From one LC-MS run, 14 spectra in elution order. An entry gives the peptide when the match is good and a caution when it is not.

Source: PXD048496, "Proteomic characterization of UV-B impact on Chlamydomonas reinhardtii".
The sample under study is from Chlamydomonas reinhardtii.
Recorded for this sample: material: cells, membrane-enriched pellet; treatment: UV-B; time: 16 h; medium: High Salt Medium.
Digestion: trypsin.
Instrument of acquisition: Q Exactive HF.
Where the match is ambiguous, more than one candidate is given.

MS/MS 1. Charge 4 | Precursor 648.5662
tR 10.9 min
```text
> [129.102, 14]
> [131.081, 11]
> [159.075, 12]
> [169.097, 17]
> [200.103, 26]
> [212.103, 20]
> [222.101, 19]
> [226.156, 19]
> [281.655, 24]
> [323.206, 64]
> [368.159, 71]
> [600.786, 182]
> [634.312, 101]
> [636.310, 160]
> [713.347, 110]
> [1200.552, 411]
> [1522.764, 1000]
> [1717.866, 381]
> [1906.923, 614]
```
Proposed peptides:
1) ASAQQQAPAESPPKPSTSGHGTDVSR	low, 60%
Neutral mass: 2590.236 Da
Labelled peaks:
```text
> [129.102, 14] n/a
> [131.081, 11] a2
> [159.075, 12] b2
> [169.097, 17] internal-AP
> [200.103, 26] internal-AQ
> [212.103, 20] b3-H2O
> [222.101, 19] n/a
> [226.156, 19] n/a
> [281.655, 24] n/a
> [323.206, 64] internal-PPK
> [368.159, 71] n/a
> [600.786, 182] y12++
> [634.312, 101] y6
> [636.310, 160] y19+++
> [713.347, 110] y14++
> [1200.552, 411] y12
> [1522.764, 1000] y15
> [1717.866, 381] n/a
> [1906.923, 614] y19
```

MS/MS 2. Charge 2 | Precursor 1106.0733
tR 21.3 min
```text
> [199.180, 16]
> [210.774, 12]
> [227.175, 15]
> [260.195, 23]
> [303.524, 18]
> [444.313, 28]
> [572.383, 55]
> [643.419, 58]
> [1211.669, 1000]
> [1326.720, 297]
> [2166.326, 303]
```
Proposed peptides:
1) IISSQNNQDPSQQQAQAILK	high, 90%
Theoretical neutral mass: 2210.1291 Da; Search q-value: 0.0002; Neutral mass: 2210.132 Da; Stretches of unproven order: S3-Q8, P10-Q14, A17-I18, L19-K20
Labelled peaks:
```text
> [199.180, 16] a2
> [210.774, 12] n/a
> [227.175, 15] b2
> [260.195, 23] y2
> [303.524, 18] n/a
> [444.313, 28] y4
> [572.383, 55] y5
> [643.419, 58] y6
> [1211.669, 1000] y11
> [1326.720, 297] y12
> [2166.326, 303] n/a
```

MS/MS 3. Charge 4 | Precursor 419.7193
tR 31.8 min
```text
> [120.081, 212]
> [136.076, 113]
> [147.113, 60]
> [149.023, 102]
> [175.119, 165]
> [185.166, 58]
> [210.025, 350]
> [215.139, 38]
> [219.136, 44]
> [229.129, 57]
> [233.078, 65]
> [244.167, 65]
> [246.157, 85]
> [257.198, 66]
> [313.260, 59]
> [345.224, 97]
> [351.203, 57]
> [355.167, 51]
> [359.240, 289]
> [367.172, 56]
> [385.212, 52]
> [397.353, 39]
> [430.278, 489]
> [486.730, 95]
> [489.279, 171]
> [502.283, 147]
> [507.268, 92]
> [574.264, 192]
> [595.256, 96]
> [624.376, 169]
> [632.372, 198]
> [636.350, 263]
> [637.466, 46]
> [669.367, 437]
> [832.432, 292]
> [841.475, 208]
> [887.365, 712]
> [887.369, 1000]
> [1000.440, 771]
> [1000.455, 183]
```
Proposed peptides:
1) YEHERGDLFVALAR	very high, 99%
Theoretical neutral mass: 1674.8478 Da; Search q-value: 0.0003; Neutral mass: 1674.848 Da; Stretches of unproven order: Y1-D7
Labelled peaks:
```text
> [120.081, 212] immonium F
> [136.076, 113] immonium Y
> [147.113, 60] n/a
> [149.023, 102] n/a
> [175.119, 165] y1
> [185.166, 58] n/a
> [210.025, 350] n/a
> [215.139, 38] n/a
> [219.136, 44] n/a
> [229.129, 57] y2-NH3
> [233.078, 65] n/a
> [244.167, 65] n/a
> [246.157, 85] y2
> [257.198, 66] n/a
> [313.260, 59] n/a
> [345.224, 97] n/a
> [351.203, 57] n/a
> [355.167, 51] n/a
> [359.240, 289] y3
> [367.172, 56] n/a
> [385.212, 52] n/a
> [397.353, 39] n/a
> [430.278, 489] y4
> [486.730, 95] n/a
> [489.279, 171] n/a
> [502.283, 147] n/a
> [507.268, 92] n/a
> [574.264, 192] b9++
> [595.256, 96] n/a
> [624.376, 169] n/a
> [632.372, 198] n/a
> [636.350, 263] n/a
> [637.466, 46] n/a
> [669.367, 437] n/a
> [832.432, 292] n/a
> [841.475, 208] n/a
> [887.365, 712] b7
> [887.369, 1000] n/a
> [1000.440, 771] n/a
> [1000.455, 183] b8
```

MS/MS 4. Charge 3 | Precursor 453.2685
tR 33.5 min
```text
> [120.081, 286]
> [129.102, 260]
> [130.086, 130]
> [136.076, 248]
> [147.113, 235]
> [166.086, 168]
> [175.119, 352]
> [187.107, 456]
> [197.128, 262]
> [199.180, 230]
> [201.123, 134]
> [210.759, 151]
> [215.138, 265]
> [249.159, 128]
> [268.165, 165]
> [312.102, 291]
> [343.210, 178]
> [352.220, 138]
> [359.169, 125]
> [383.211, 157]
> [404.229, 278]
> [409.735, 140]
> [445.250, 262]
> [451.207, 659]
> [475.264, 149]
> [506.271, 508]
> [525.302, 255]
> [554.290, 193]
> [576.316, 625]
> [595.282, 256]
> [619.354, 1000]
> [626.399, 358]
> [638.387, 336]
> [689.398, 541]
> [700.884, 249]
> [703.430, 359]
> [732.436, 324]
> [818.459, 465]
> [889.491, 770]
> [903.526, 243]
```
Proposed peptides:
1) ELLLADSKEVLK	high, 90%
Theoretical neutral mass: 1356.7864 Da; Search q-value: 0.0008; Neutral mass: 1356.784 Da; Stretches of unproven order: E1-L4, S7-L11
Labelled peaks:
```text
> [120.081, 286] n/a
> [129.102, 260] y1-H2O
> [130.086, 130] y1-NH3
> [136.076, 248] n/a
> [147.113, 235] y1
> [166.086, 168] n/a
> [175.119, 352] n/a
> [187.107, 456] n/a
> [197.128, 262] n/a
> [199.180, 230] n/a
> [201.123, 134] n/a
> [210.759, 151] n/a
> [215.138, 265] a2
> [249.159, 128] n/a
> [268.165, 165] n/a
> [312.102, 291] n/a
> [343.210, 178] y6-H2O++
> [352.220, 138] y6++
> [359.169, 125] n/a
> [383.211, 157] n/a
> [404.229, 278] n/a
> [409.735, 140] y7++
> [445.250, 262] y8++
> [451.207, 659] n/a
> [475.264, 149] n/a
> [506.271, 508] n/a
> [525.302, 255] n/a
> [554.290, 193] n/a
> [576.316, 625] n/a
> [595.282, 256] n/a
> [619.354, 1000] n/a
> [626.399, 358] n/a
> [638.387, 336] n/a
> [689.398, 541] n/a
> [700.884, 249] n/a
> [703.430, 359] y6
> [732.436, 324] n/a
> [818.459, 465] y7
> [889.491, 770] y8
> [903.526, 243] n/a
```

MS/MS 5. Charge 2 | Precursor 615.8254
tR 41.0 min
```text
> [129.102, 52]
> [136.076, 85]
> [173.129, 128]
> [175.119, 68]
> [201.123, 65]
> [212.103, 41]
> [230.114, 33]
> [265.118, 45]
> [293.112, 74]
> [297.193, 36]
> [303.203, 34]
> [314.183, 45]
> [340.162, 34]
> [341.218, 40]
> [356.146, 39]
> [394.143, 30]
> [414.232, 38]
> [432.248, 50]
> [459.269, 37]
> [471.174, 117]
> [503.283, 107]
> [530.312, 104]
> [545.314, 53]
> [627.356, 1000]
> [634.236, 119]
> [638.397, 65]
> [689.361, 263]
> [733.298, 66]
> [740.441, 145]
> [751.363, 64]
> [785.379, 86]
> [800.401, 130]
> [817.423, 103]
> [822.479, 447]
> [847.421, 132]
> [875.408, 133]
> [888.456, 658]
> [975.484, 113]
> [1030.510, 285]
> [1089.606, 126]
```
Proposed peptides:
1) AASIAQWAEGVK	very high, 99%
Theoretical neutral mass: 1229.6404 Da; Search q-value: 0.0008; Neutral mass: 1229.636 Da; Stretches of unproven order: A1-S3, G10-K12
Labelled peaks:
```text
> [129.102, 52] y1-H2O
> [136.076, 85] n/a
> [173.129, 128] n/a
> [175.119, 68] n/a
> [201.123, 65] n/a
> [212.103, 41] b3-H2O
> [230.114, 33] b3
> [265.118, 45] n/a
> [293.112, 74] n/a
> [297.193, 36] n/a
> [303.203, 34] y3
> [314.183, 45] n/a
> [340.162, 34] n/a
> [341.218, 40] n/a
> [356.146, 39] n/a
> [394.143, 30] n/a
> [414.232, 38] b5
> [432.248, 50] y4
> [459.269, 37] n/a
> [471.174, 117] n/a
> [503.283, 107] y5
> [530.312, 104] n/a
> [545.314, 53] n/a
> [627.356, 1000] n/a
> [634.236, 119] n/a
> [638.397, 65] n/a
> [689.361, 263] y6
> [733.298, 66] n/a
> [740.441, 145] n/a
> [751.363, 64] n/a
> [785.379, 86] n/a
> [800.401, 130] y7-NH3
> [817.423, 103] y7
> [822.479, 447] n/a
> [847.421, 132] n/a
> [875.408, 133] n/a
> [888.456, 658] y8
> [975.484, 113] n/a
> [1030.510, 285] n/a
> [1089.606, 126] n/a
```

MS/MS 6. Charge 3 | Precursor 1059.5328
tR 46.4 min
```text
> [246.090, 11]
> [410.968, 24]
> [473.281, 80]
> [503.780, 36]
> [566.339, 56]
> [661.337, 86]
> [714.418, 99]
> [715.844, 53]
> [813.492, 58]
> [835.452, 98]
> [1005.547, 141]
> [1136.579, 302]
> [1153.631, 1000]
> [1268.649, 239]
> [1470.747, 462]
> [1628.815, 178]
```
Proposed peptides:
1) AAGRPIPGDVAMNAEGQATTDPNEVLQGGAIR	high, 90%
Theoretical neutral mass: 3175.5680 Da; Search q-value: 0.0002; Neutral mass: 3175.577 Da; Stretches of unproven order: A1-I6, P7-A11, N13-A14, E15-A18, P22-E24, L26-Q27, G28-R32
Labelled peaks:
```text
> [246.090, 11] internal-MN
> [410.968, 24] n/a
> [473.281, 80] y5
> [503.780, 36] n/a
> [566.339, 56] b6
> [661.337, 86] b14++
> [714.418, 99] y7
> [715.844, 53] n/a
> [813.492, 58] y8
> [835.452, 98] n/a
> [1005.547, 141] b11
> [1136.579, 302] b12
> [1153.631, 1000] y11
> [1268.649, 239] y12
> [1470.747, 462] y14
> [1628.815, 178] n/a
```

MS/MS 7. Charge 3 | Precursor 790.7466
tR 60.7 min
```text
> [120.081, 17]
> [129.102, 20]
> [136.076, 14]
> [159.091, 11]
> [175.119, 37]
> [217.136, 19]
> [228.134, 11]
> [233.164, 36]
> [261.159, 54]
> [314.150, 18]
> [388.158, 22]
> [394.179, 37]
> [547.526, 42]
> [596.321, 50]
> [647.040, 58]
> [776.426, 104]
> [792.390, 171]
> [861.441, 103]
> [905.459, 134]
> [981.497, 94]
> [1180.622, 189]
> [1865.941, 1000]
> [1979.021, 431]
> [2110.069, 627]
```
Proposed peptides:
1) FIMIGSGNPQEGELRPQLLDR	high, 90%
Theoretical neutral mass: 2369.2162 Da; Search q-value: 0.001; Neutral mass: 2369.218 Da; Stretches of unproven order: F1-I2, G5-S6, G7-D20
Labelled peaks:
```text
> [120.081, 17] immonium F
> [129.102, 20] n/a
> [136.076, 14] n/a
> [159.091, 11] n/a
> [175.119, 37] y1
> [217.136, 19] n/a
> [228.134, 11] n/a
> [233.164, 36] a2
> [261.159, 54] b2
> [314.150, 18] n/a
> [388.158, 22] n/a
> [394.179, 37] n/a
> [547.526, 42] n/a
> [596.321, 50] n/a
> [647.040, 58] n/a
> [776.426, 104] n/a
> [792.390, 171] n/a
> [861.441, 103] y15++
> [905.459, 134] n/a
> [981.497, 94] y18-NH3++
> [1180.622, 189] n/a
> [1865.941, 1000] y17
> [1979.021, 431] y18
> [2110.069, 627] y19
```

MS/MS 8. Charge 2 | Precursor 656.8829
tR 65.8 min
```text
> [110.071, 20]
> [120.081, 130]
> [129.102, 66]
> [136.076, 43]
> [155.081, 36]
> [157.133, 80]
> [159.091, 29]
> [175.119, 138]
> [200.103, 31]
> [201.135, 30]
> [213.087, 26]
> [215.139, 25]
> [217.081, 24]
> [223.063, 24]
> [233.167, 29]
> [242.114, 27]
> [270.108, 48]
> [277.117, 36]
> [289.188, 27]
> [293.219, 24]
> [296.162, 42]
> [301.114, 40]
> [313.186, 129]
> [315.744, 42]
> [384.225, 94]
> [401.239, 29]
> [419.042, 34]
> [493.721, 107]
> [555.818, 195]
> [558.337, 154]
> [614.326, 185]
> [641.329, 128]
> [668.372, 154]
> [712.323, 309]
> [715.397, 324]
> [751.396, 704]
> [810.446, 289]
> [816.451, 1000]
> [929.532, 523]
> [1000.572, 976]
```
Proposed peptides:
1) ALQALTQALLDR	high, 90%
Theoretical neutral mass: 1311.7510 Da; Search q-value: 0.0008; Neutral mass: 1311.751 Da; Stretches of unproven order: A1-Q3, Q7-D11
Labelled peaks:
```text
> [110.071, 20] n/a
> [120.081, 130] n/a
> [129.102, 66] n/a
> [136.076, 43] n/a
> [155.081, 36] n/a
> [157.133, 80] a2
> [159.091, 29] n/a
> [175.119, 138] y1
> [200.103, 31] internal-QA
> [201.135, 30] n/a
> [213.087, 26] n/a
> [215.139, 25] internal-LT
> [217.081, 24] n/a
> [223.063, 24] n/a
> [233.167, 29] n/a
> [242.114, 27] n/a
> [270.108, 48] n/a
> [277.117, 36] n/a
> [289.188, 27] n/a
> [293.219, 24] n/a
> [296.162, 42] b3-NH3
> [301.114, 40] n/a
> [313.186, 129] b3
> [315.744, 42] n/a
> [384.225, 94] b4
> [401.239, 29] n/a
> [419.042, 34] n/a
> [493.721, 107] n/a
> [555.818, 195] y10-H2O++
> [558.337, 154] n/a
> [614.326, 185] n/a
> [641.329, 128] n/a
> [668.372, 154] n/a
> [712.323, 309] n/a
> [715.397, 324] y6
> [751.396, 704] n/a
> [810.446, 289] n/a
> [816.451, 1000] y7
> [929.532, 523] y8
> [1000.572, 976] y9
```

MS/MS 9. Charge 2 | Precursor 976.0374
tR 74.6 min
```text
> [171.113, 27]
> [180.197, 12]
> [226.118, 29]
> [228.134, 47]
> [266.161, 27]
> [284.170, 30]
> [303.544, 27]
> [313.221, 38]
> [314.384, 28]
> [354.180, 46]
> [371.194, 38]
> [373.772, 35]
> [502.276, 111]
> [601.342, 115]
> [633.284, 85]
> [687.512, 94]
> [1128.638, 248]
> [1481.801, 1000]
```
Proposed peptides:
1) VAGLEPQQVTDLVVAFHK	high, 90%
Theoretical neutral mass: 1950.0575 Da; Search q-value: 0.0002; Neutral mass: 1950.060 Da; Stretches of unproven order: V1-A2, L4-E5, P6-Q8, V9-V13, A15-F16, H17-K18
Labelled peaks:
```text
> [171.113, 27] b2
> [180.197, 12] n/a
> [226.118, 29] internal-PQ
> [228.134, 47] b3
> [266.161, 27] y2-H2O
> [284.170, 30] y2
> [303.544, 27] n/a
> [313.221, 38] n/a
> [314.384, 28] n/a
> [354.180, 46] n/a
> [371.194, 38] internal-AGLE
> [373.772, 35] n/a
> [502.276, 111] y4
> [601.342, 115] y5
> [633.284, 85] n/a
> [687.512, 94] n/a
> [1128.638, 248] y10
> [1481.801, 1000] y13
```

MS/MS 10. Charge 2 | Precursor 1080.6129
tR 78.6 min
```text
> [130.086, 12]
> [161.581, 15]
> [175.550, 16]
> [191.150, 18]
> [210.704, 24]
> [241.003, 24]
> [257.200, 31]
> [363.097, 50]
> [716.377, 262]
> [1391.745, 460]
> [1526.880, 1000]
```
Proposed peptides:
1) SAISFKPTLATILTPETLEK	low, 60%
Neutral mass: 2159.211 Da
Labelled peaks:
```text
> [130.086, 12] y1-NH3
> [161.581, 15] n/a
> [175.550, 16] n/a
> [191.150, 18] n/a
> [210.704, 24] n/a
> [241.003, 24] n/a
> [257.200, 31] n/a
> [363.097, 50] n/a
> [716.377, 262] y6
> [1391.745, 460] n/a
> [1526.880, 1000] y14
```

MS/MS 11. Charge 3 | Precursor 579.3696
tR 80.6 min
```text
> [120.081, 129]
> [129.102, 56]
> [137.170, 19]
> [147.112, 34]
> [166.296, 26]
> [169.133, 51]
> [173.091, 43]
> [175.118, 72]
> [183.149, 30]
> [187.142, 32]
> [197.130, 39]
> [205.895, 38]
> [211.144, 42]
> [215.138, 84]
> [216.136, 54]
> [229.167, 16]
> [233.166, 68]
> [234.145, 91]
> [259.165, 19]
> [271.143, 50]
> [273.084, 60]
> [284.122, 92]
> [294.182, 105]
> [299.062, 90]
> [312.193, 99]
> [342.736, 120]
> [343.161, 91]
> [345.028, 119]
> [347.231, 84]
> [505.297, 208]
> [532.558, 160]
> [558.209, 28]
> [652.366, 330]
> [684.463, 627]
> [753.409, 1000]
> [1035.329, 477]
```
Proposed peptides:
1) ATEIKVTLPVPITLIK	high, 90%
Theoretical neutral mass: 1735.0859 Da; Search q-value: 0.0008; Neutral mass: 1735.087 Da; Stretches of unproven order: A1-T2, E3-V10, P11-T13
Labelled peaks:
```text
> [120.081, 129] n/a
> [129.102, 56] y1-H2O
> [137.170, 19] n/a
> [147.112, 34] y1
> [166.296, 26] n/a
> [169.133, 51] n/a
> [173.091, 43] b2
> [175.118, 72] n/a
> [183.149, 30] n/a
> [187.142, 32] y3++
> [197.130, 39] n/a
> [205.895, 38] n/a
> [211.144, 42] n/a
> [215.138, 84] n/a
> [216.136, 54] n/a
> [229.167, 16] n/a
> [233.166, 68] n/a
> [234.145, 91] n/a
> [259.165, 19] n/a
> [271.143, 50] n/a
> [273.084, 60] n/a
> [284.122, 92] b3-H2O
> [294.182, 105] internal-PVP
> [299.062, 90] n/a
> [312.193, 99] internal-TLP
> [342.736, 120] y6++
> [343.161, 91] n/a
> [345.028, 119] n/a
> [347.231, 84] n/a
> [505.297, 208] n/a
> [532.558, 160] n/a
> [558.209, 28] n/a
> [652.366, 330] n/a
> [684.463, 627] y6
> [753.409, 1000] n/a
> [1035.329, 477] n/a
```

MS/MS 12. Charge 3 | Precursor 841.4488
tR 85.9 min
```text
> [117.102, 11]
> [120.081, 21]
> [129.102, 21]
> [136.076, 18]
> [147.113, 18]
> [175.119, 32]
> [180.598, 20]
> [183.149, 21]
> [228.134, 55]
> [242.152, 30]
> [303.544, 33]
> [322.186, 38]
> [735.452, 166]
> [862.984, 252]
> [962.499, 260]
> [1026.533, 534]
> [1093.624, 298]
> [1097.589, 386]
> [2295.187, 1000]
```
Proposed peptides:
1) VQTAAQEALNEIGSVIRNPEVQR	low, 60%
Neutral mass: 2521.325 Da
Labelled peaks:
```text
> [117.102, 11] n/a
> [120.081, 21] n/a
> [129.102, 21] n/a
> [136.076, 18] n/a
> [147.113, 18] n/a
> [175.119, 32] y1
> [180.598, 20] n/a
> [183.149, 21] n/a
> [228.134, 55] b2
> [242.152, 30] n/a
> [303.544, 33] n/a
> [322.186, 38] n/a
> [735.452, 166] n/a
> [862.984, 252] n/a
> [962.499, 260] y17++
> [1026.533, 534] b10
> [1093.624, 298] y9-NH3
> [1097.589, 386] y20++
> [2295.187, 1000] y21
```

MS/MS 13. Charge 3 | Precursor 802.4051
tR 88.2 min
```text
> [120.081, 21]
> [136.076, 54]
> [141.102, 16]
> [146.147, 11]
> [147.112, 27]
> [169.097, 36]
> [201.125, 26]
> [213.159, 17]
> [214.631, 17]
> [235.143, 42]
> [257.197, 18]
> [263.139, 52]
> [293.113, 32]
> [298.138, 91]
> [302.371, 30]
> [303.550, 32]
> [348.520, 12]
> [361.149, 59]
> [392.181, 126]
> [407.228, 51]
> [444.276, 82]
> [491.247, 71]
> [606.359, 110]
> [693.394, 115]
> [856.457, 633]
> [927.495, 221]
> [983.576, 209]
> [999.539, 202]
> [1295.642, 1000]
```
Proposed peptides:
1) VYEVLQNYTPAEAAYSFAQLK	high, 90%
Theoretical neutral mass: 2404.1951 Da; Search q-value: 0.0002; Neutral mass: 2404.193 Da; Stretches of unproven order: V1-Y2, L5-T9, P10-A13, F17-L20
Labelled peaks:
```text
> [120.081, 21] immonium F
> [136.076, 54] immonium Y
> [141.102, 16] internal-PA-CO
> [146.147, 11] n/a
> [147.112, 27] y1
> [169.097, 36] internal-PA
> [201.125, 26] n/a
> [213.159, 17] internal-VL
> [214.631, 17] n/a
> [235.143, 42] a2
> [257.197, 18] n/a
> [263.139, 52] b2
> [293.113, 32] internal-YE
> [298.138, 91] internal-PAE
> [302.371, 30] n/a
> [303.550, 32] n/a
> [348.520, 12] n/a
> [361.149, 59] n/a
> [392.181, 126] b3
> [407.228, 51] n/a
> [444.276, 82] n/a
> [491.247, 71] b4
> [606.359, 110] y5
> [693.394, 115] y6
> [856.457, 633] y7
> [927.495, 221] y8
> [983.576, 209] n/a
> [999.539, 202] n/a
> [1295.642, 1000] y12
```

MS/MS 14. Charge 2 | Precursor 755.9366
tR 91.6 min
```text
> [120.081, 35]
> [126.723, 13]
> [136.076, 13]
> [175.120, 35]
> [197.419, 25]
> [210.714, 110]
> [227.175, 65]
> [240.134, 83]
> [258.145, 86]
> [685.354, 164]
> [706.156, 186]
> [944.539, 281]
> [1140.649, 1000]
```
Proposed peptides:
1) GSLLPVLVTDMPLR	high, 90%
Theoretical neutral mass: 1509.8589 Da; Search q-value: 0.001; Neutral mass: 1509.859 Da; Stretches of unproven order: G1-L3, P5-V6, L7-L13
Labelled peaks:
```text
> [120.081, 35] n/a
> [126.723, 13] n/a
> [136.076, 13] n/a
> [175.120, 35] y1
> [197.419, 25] n/a
> [210.714, 110] n/a
> [227.175, 65] internal-LL
> [240.134, 83] b3-H2O
> [258.145, 86] b3
> [685.354, 164] n/a
> [706.156, 186] n/a
> [944.539, 281] y8
> [1140.649, 1000] y10
```